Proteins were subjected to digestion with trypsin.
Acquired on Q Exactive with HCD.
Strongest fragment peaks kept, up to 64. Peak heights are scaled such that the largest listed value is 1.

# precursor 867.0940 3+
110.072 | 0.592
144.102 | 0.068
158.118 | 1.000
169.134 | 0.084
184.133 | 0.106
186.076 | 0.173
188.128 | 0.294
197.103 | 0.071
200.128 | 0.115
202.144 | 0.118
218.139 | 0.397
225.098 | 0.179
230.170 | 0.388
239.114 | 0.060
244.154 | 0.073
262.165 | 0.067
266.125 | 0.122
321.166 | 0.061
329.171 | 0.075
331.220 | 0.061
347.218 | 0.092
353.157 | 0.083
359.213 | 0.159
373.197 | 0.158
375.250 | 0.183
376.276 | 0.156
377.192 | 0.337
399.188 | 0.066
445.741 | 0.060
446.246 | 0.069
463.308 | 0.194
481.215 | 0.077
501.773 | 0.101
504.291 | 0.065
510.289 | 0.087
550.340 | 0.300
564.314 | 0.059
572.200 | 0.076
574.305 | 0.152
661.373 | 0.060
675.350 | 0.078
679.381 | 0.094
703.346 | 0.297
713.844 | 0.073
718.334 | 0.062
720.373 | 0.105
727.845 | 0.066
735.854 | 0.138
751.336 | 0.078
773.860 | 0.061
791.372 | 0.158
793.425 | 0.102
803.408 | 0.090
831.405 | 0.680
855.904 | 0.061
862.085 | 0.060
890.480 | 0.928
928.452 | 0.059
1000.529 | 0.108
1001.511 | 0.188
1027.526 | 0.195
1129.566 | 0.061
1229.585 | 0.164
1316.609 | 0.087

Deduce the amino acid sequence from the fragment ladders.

Precursor m/z = 867.0940, charge = 3+, neutral mass = 2598.260 Da.

With water plus a proton (19.018) as the starting point, the y ladder from the C-terminus reads:
y1 376.276: +357.258 = K(+229.16)
y2 463.308: +87.032 = S
y3 550.340: +87.032 = S
y4 679.381: +129.041 = E
y5 793.425: +114.044 = N
y6 890.480: +97.055 = P
Going from the last y ion to the whole peptide (MH+): 1708.79 = a gap that this step does not resolve

b series, N-terminal residue first, counted from a proton (1.007):
b1 359.213: +358.206 = E with the terminal +229.16
b2 446.246: +87.033 = S
b3 574.305: +128.059 = Q
b4 703.346: +129.041 = E
b5 831.405: +128.059 = Q
b6 928.452: +97.047 = P
b7 1027.526: +99.074 = V
b9 1229.585: +202.059 = tentatively A + M, or D + S, order unknown
b10 1316.609: +87.024 = S

From b 1316.609, y 890.480 and the neutral mass: 393.19 = a gap that this step does not resolve

Putting the steps together: (+229.16)-ESQEQPV[202.059 Da]S[393.19 Da]PNESSK(+229.16). This is not a full sequence.

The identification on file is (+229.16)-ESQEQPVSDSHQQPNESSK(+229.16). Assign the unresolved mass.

SD weighs 202.059, for the gap of 202.059.
HQQ weighs 393.176, for the gap of 393.19.
The peptide's calculated mass is 2598.256 Da.

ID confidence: 99%
Peak annotations:
110.072,imm. H
197.103,int. SH-CO
225.098,int. SH
230.170,intact tag
266.125,int. HQ
331.220,a1+
353.157,int. SHQ
359.213,b1+
376.276,y1+
399.188,int. PVSD
445.741,y6++
446.246,b2+
463.308,y2+
481.215,int. SHQQ
550.340,y3+
574.305,b3+
661.373,y4-H2O+
675.350,a4+
679.381,y4+
703.346,b4+
718.334,b11-H2O++
791.372,b12++
793.425,y5+
803.408,a5+
831.405,b5+
890.480,y6+
928.452,b6+
1000.529,y7-H2O+
1001.511,y7-NH3+
1027.526,b7+
1129.566,y8-NH3+
1229.585,b9+
1316.609,b10+